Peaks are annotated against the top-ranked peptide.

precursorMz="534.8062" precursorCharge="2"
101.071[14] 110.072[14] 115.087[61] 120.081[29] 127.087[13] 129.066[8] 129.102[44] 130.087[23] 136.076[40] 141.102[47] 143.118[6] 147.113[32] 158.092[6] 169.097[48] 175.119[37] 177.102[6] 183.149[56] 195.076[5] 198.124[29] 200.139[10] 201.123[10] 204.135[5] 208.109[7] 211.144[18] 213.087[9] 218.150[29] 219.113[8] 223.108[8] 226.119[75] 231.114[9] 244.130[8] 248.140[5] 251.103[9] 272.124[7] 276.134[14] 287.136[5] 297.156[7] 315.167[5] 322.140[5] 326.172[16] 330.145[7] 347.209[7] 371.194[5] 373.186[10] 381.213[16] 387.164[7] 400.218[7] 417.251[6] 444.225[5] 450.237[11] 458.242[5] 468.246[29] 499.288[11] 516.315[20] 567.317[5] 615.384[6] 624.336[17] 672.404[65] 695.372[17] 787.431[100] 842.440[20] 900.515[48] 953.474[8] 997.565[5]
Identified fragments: [(175.12, "y1"), (417.25, "y3"), (516.32, "y4"), (615.38, "y5"), (672.40, "y6"), (787.43, "y7"), (900.52, "y8"), (997.57, "y9"), (499.29, "y9++"), (169.10, "b2"), (158.09, "y1-NH3"), (287.14, "y2-NH3"), (400.22, "y3-NH3"), (141.10, "a2"), (272.12, "int(DGV)"), (326.17, "int(PID)"), (371.19, "int(DGVV)")]
Proposed peptides: {"APIDGVVLER": 0.99}
Mods: none; Chemical formula: C47H81N13O15; Calculated mass: 1067.5975 Da; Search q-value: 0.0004; Residues whose order the peaks leave open: L8-E9

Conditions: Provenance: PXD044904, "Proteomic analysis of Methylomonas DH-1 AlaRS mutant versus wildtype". Species: Methylomonas sp. Recorded for this sample: strain: DH-1; material: cells; medium: nitrate mineral salts medium with 20% methane. Digestion of the proteins employed trypsin. Instrument = Q Exactive Plus; fragmentation = HCD.